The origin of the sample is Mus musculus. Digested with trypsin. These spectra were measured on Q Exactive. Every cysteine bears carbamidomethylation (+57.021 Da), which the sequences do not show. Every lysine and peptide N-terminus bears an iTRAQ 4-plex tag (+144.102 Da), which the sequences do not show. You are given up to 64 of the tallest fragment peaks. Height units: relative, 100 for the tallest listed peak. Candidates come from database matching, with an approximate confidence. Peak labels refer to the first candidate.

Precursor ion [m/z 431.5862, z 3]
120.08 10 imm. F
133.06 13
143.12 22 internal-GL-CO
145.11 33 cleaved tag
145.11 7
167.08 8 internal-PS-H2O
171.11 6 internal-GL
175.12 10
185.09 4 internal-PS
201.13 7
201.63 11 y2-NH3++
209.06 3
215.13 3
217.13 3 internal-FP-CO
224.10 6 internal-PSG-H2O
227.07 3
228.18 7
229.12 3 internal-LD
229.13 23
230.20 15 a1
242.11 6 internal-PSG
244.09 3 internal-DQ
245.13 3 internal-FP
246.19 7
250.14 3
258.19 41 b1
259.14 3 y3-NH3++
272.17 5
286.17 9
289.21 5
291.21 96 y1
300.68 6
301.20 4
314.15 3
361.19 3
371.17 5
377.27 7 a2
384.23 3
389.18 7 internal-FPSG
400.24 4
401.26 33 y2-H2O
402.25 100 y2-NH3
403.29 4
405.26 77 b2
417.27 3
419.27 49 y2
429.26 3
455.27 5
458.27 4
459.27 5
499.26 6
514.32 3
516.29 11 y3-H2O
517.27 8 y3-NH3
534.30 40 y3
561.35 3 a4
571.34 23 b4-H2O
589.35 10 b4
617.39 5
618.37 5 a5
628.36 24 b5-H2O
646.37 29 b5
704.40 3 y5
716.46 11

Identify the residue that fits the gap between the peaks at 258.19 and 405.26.
A gap of 147.07 fits phenylalanine (F), residue mass 147.07.

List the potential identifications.
LFPSGLDQK
P(correct): 0.99

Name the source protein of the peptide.
Calreticulin (Calr, P14211), residues 112 to 120.

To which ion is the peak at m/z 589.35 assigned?
What appears at m/z 589.35 is b4, namely the first 4 residues (LFPS), charge 1+.

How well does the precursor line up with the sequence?
By calculation the m/z is 431.5866, which means an error of -0.9 ppm.

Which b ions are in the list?
b1, b2, b4 and b5.